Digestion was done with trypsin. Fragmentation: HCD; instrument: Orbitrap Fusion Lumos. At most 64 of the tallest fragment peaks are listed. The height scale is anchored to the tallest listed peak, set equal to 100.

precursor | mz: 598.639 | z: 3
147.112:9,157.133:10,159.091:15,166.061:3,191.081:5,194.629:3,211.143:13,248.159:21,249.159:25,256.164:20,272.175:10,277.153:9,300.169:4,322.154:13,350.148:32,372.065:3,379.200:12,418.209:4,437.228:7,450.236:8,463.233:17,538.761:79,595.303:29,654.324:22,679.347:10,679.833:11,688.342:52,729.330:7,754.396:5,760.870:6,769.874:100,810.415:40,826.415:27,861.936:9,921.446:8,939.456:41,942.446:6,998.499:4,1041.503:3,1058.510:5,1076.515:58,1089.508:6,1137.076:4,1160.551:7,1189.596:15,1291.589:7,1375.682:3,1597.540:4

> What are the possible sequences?
AAIYWIHEGVGFAMTK
ID confidence: 99%

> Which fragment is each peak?
147.112  y1
159.091  immonium W
248.159  y2
249.159  IY-CO internal
256.164  b3
272.175  WI-CO internal
277.153  IY internal
300.169  WI internal
322.154  YW-CO internal
350.148  YW internal
379.200  y3
437.228  WIH internal
450.236  y4
463.233  IYW internal
538.761  y10++
595.303  y11++
654.324  y6
679.833  y12-NH3++
688.342  y12++
760.870  y13-H2O++
769.874  y13++
810.415  y8
826.415  y14++
861.936  y15++
921.446  y9-H2O
939.456  y9
1041.503  b9
1058.510  y10-H2O
1076.515  y10
1189.596  y11
1375.682  y12

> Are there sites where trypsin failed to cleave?
No missed cleavages.

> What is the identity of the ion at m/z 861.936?
m/z 861.936 = y15++; the last 15 residues (AIYWIHEGVGFAMTK), charge 2+.

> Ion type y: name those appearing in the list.
y1, y2, y3, y4, y6, y8, y9, y10, y11, y12, y13, y14 and y15.

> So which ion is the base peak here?
It is y13++ at m/z 769.874: the last 13 residues (YWIHEGVGFAMTK), charge 2+.